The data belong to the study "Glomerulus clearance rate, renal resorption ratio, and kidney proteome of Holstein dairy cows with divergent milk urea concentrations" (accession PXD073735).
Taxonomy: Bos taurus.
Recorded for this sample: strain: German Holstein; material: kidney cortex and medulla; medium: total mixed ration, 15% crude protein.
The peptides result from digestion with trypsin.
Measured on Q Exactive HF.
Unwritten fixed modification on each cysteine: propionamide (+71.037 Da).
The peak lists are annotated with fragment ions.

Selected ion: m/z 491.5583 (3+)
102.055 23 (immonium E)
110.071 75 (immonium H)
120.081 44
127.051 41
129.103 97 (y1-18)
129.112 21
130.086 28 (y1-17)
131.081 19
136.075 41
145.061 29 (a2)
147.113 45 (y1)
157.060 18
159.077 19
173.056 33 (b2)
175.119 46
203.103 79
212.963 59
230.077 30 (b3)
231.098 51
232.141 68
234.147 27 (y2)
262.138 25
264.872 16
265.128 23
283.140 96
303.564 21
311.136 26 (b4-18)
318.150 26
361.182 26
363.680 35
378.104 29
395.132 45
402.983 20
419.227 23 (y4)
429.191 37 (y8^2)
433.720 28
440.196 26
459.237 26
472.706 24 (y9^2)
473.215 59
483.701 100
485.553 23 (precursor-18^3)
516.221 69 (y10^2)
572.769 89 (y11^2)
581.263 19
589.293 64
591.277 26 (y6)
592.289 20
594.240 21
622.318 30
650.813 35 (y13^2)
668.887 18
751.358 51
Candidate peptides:
#1 GDGVLSSHEGDQGSK - 99%
Chemical formula: C58H93N19O26
Calculated monoisotopic mass: 1471.6539 Da
Precursor error: -0.6 ppm
Cleavages seen: 10 of 14
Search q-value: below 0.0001
Observed mass: 1471.653 Da
Residues whose order the peaks leave open: G1-D2, H8-E9, G10-D11, Q12-G13